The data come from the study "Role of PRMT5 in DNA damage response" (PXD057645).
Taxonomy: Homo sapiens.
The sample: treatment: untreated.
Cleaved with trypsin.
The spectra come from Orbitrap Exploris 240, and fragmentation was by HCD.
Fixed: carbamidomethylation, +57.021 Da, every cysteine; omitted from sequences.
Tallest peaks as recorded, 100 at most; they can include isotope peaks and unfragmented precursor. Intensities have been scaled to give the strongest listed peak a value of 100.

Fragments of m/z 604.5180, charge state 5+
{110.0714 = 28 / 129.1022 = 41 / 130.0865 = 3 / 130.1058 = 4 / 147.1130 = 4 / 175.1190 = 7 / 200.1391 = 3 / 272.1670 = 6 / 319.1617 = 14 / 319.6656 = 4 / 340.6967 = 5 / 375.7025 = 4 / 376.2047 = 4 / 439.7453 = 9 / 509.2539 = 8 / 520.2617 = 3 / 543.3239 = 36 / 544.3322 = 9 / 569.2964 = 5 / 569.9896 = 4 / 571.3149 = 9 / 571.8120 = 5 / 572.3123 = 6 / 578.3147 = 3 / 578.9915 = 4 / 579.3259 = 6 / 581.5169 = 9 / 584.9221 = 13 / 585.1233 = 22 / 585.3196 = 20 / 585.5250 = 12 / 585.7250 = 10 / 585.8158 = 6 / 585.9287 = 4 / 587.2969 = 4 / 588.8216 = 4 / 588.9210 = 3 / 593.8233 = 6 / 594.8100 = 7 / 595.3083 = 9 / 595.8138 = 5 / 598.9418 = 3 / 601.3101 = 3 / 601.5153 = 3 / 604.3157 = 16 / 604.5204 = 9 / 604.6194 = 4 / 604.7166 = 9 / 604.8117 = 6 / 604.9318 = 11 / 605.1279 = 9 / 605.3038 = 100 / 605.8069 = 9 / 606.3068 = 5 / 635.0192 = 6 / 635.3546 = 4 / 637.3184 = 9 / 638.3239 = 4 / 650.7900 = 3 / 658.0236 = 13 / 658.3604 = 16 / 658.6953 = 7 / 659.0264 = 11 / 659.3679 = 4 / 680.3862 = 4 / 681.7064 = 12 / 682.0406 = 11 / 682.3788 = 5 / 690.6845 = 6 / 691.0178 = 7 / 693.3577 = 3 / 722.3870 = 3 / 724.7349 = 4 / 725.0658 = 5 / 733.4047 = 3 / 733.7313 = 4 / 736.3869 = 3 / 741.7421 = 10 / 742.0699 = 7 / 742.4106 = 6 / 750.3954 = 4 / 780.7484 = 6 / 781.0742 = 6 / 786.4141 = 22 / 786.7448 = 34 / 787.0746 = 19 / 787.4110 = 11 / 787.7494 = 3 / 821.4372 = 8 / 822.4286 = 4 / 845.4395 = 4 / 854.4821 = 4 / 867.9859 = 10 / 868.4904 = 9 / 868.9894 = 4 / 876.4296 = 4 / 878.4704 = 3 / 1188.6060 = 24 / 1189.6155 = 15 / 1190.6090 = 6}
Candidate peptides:
#1 RGHSAQIAKPIRPGQHPAAS[+79.9663]PTHPSAIR	favoured
Neutral mass: 3017.554 Da
Ion assignments:
- H immonium, 110.0714
- y1, 175.1190
- y5(2+), 272.1670
- b6(2+), 319.1617
- b6(2+) iso1, 319.6656
- y6(2+), 340.6967
- b7(2+), 375.7025
- y8(2+), 439.7453
- b5, 509.2539
- y5, 543.3239
- y5 iso1, 544.3322
- b16(3+), 578.9915
- b16(3+) iso1, 579.3259
- parent-H3PO4(5+), 584.9221
- parent-H3PO4(5+) iso1, 585.1233
- parent-H3PO4(5+) iso2, 585.3196
- parent-H3PO4(5+) iso3, 585.5250
- y12-H3PO4(2+), 593.8233
- parent(5+), 604.5204
- parent(5+) iso1, 604.7166
- b18(3+), 635.0192
- b18(3+) iso1, 635.3546
- b6, 637.3184
- b6 iso1, 638.3239
- y6, 680.3862
- y19(3+), 690.6845
- y19(3+) iso1, 691.0178
- b7, 750.3954
- b8, 821.4372
- b16(2+), 867.9859
- b16(2+) iso1, 868.4904
- b16(2+) iso2, 868.9894
- y8, 878.4704